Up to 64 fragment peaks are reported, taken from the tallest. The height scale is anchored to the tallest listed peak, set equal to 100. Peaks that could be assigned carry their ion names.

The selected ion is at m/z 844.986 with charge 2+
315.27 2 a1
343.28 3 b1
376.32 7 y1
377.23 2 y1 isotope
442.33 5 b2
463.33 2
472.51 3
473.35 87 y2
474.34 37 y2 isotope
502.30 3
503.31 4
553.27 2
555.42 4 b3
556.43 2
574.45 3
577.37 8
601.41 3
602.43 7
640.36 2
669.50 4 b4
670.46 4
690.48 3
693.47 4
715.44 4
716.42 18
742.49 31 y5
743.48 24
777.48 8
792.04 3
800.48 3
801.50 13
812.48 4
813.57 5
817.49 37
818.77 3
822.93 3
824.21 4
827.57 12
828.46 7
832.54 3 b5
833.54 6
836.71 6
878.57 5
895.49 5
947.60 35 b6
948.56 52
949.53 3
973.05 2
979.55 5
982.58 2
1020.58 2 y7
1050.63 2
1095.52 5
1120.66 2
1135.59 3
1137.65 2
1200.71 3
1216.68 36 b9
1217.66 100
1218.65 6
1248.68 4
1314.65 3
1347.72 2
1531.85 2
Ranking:
- [TMT6plex]-LVLNYDPGDPK[TMT6plex] [99%]
PTMs: a TMT 6/10/11-plex tag on the N-terminus and a TMT 6/10/11-plex tag on K11 | Calculated mass: 1687.9551 Da | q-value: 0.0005 | Protein: E3 ubiquitin-protein ligase MSL2 (MSL2, Q9HCI7) | Residues: 16-26 | Residues the ladder does not order: P7-D9

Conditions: This sample is of Homo sapiens origin. Experimental condition: run type: fraction series; strain: Jurkat; material: cells; health: T-cell acute lymphoblastic leukemia cell line; time: 4 hours; tmt channels: vehicle (DMSO) x3, ALV1 1 µM, ALV2 1 µM; fraction: 7. The digesting enzyme was trypsin. The peptide ions were fragmented by CID; the mass spectrometer was Orbitrap Fusion Lumos. Fragment m/z values are accurate only to about 0.5.